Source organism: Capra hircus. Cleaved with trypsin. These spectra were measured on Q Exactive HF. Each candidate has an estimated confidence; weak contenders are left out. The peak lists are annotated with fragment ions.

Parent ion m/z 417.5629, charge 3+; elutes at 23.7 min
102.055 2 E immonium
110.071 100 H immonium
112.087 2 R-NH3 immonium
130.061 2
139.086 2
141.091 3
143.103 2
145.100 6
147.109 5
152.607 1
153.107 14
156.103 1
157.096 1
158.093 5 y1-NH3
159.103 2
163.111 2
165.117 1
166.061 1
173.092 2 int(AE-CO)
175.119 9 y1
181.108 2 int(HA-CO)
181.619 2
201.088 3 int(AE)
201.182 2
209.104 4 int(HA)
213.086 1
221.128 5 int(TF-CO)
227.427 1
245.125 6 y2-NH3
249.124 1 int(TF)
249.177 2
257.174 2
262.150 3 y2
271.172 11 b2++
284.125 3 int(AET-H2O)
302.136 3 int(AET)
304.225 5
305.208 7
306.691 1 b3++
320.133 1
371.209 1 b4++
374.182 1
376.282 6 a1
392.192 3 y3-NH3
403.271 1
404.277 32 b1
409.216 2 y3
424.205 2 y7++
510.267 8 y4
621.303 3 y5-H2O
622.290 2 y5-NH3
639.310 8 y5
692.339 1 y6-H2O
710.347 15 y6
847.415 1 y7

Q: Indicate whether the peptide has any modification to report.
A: Yes, it carries an iTRAQ 8-plex tag on the N-terminus.

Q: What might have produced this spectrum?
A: [+304.2054]-VHAETFSR, probability 99%